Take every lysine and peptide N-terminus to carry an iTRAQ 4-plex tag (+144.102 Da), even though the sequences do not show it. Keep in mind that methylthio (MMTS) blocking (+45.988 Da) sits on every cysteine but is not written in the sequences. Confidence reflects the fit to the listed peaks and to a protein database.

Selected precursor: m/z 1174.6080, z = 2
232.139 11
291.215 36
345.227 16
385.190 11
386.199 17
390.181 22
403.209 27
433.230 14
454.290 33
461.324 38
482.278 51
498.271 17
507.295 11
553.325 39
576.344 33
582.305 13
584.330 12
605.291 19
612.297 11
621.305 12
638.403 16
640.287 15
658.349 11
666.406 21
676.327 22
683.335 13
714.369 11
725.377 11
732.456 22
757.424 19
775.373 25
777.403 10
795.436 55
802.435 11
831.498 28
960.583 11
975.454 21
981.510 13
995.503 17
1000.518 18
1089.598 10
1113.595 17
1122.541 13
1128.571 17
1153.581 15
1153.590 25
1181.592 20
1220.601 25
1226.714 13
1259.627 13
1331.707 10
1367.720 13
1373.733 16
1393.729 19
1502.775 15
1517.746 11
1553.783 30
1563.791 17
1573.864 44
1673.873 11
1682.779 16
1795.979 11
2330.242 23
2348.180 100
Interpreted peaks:
- y1, 291.215
- y3, 461.324
- y4, 576.344
- y7, 831.498
- y9, 1089.598
- y11, 1367.720
- y12, 1553.783
- y12++, 777.403
- b1, 232.139
- b2, 345.227
- b3, 482.278
- b4, 553.325
- b5, 666.406
- b6, 795.436
- b7, 981.510
- b9, 1259.627
- b11, 1517.746
- b9-H2O++, 621.305
- a3, 454.290
Candidate: SLHALEWFMEEVGVDGIK
ID confidence: 99%
Other candidates: none found
Calculated monoisotopic mass: 2347.2126 Da; Explained intensity: 36%; Cleavages seen: 12 of 17; Protein match: Disulfide reductase (DN052_09105, A0A2W1KFS0); Position in protein: 122-139; Organism: Acidithiobacillus ferrooxidans

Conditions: The sample material stems from Acidithiobacillus ferrooxidans ATCC 53993. Proteolysis: trypsin. Which instrument? TripleTOF 5600.